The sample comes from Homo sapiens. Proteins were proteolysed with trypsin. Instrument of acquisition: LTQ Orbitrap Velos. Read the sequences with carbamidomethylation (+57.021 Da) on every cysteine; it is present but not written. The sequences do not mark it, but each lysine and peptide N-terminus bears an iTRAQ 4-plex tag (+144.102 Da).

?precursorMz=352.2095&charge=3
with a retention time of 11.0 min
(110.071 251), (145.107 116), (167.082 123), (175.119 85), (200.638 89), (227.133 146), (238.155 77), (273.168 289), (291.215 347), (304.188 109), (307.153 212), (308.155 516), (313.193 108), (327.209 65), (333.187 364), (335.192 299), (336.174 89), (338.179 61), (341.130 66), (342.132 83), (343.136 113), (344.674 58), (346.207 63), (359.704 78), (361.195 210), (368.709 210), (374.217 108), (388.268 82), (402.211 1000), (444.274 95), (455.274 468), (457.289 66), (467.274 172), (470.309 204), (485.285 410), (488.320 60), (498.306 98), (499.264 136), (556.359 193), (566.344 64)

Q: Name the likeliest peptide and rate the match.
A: EQPPAPK 90%

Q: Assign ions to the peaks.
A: 402.211: b2+; 291.215: y1+; 556.359: y4+; 499.264: b3+; 374.217: a2+; 388.268: y2+; 327.209: y5++; 346.207: parent-H2O+++

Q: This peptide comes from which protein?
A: Serine/threonine-protein kinase 3 (STK3, Q13188), residues 2 to 8.

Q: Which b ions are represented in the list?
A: b2 and b3.